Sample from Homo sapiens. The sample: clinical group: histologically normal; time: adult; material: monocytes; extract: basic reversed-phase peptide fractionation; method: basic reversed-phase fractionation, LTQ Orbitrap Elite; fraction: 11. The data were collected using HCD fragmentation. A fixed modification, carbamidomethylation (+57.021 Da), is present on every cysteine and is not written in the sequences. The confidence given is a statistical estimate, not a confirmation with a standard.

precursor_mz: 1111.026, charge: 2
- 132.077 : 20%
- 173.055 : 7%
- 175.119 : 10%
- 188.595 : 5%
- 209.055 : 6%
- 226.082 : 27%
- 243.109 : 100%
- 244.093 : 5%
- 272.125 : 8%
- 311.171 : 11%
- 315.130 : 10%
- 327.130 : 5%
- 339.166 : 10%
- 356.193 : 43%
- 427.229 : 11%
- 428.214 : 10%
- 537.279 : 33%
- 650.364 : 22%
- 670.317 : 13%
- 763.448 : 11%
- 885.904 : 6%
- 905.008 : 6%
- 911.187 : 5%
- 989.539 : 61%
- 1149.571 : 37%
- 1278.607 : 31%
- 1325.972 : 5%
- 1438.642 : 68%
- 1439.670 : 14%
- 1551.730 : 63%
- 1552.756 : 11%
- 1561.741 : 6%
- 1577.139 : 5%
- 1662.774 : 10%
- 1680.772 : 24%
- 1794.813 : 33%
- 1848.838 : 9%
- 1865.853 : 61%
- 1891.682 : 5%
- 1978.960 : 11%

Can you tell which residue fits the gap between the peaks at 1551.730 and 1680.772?
The gap amounts to 129.042; the matching residue is glutamate (E) at residue mass 129.043.

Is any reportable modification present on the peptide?
No reportable modification.

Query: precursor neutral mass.
2220.037 Da; that is (m/z − 1.00728) times 2.

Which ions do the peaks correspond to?
y1: 175.119
y5: 537.279
y6: 650.364
y7: 763.448
y9: 989.539
y10: 1149.571
y11: 1278.607
y12: 1438.642
y13: 1551.730
y14: 1680.772
y15: 1794.813
y16: 1865.853
b2: 243.109
b3: 356.193
b4: 427.229
b6: 670.317
y14-H2O: 1662.774
y16-NH3: 1848.838
b2-NH3: 226.082
b3-NH3: 339.166
int(NE): 244.093
int(ANE): 315.130
int(IANE): 428.214

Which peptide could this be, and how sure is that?
#1 NQIANELCECPELLGSAFR: 99%

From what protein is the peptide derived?
Glutamate--cysteine ligase catalytic subunit (GCLC, P48506), residues 606 to 624.

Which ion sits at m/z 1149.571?
The annotation at m/z 1149.571 is y10, which stands for the last 10 residues (CPELLGSAFR), charge 1+.